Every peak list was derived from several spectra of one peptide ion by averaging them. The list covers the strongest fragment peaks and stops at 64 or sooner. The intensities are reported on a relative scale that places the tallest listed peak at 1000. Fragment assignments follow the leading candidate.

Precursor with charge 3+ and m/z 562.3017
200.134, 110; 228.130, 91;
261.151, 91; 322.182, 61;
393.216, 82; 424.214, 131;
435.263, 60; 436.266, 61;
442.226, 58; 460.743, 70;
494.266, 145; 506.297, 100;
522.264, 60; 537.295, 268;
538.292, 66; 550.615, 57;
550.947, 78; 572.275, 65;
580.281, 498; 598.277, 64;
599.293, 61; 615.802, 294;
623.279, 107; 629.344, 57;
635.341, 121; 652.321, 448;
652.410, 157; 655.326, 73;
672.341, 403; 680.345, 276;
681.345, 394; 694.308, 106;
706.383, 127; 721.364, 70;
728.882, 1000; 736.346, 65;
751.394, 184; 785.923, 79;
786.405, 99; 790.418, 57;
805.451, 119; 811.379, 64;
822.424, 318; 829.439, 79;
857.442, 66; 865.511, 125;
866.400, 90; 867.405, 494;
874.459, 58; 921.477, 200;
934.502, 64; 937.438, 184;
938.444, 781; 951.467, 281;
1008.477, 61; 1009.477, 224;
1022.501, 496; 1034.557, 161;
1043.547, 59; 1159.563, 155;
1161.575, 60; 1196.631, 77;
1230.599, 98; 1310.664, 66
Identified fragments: 261.15 y2 +NK; 424.21 y3 +Y; 537.30 y4 +L; 652.32 y5 +D; 751.39 y6 +V; 822.42 y7 +A; 951.47 y8 +E; 1022.50 y9 +A; 1159.56 y10 +H; 580.28 y10++; 1230.60 y11 +A; 615.80 y11++; 672.34 y12++ +L; 728.88 y13++ +L; 322.18 int. LAH; 393.22 int. LAHA; 435.26 int. LLAH; 538.29 y4 13C
Possible identities:
#1 N(+0.98)ILLAHAEAVDLYNK: 0.99
Molecular formula: C76H121N19O24; Backbone bonds with an ion: 12 of 14

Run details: The sample was prepared from Zea mays. The method of fragmentation was CID.